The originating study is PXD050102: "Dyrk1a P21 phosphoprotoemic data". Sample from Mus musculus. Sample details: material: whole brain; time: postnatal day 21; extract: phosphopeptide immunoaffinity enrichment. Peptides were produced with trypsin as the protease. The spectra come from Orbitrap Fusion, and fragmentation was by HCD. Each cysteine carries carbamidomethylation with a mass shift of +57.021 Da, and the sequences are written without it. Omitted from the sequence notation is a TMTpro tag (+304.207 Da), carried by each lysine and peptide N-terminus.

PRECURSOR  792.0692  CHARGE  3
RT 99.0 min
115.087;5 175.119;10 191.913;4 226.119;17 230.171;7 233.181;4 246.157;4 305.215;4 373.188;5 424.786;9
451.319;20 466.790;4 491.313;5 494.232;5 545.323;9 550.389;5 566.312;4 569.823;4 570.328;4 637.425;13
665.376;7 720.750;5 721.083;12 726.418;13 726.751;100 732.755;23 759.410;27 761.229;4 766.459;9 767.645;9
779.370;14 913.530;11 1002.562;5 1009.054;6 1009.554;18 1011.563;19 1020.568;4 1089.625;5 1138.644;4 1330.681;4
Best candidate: SSSVLS[Phospho]LEGS[Phospho]DKGLAR (very likely, 90%)
Modified residues: phosphorylation on S6 and phosphorylation on S10; Backbone bonds with an ion: 5 of 15; Residues whose order the peaks leave open: S1-S3, L5-D11, K12-L14
Peaks accounted for: 759.410 = precursor-H3PO4 3+ | 175.119 = y1 | 545.323 = y8-H3PO4 2+ | 424.786 = y5 2+ | 665.376 = b4 | 246.157 = y2 | 305.215 = intact tag | 566.312 = b3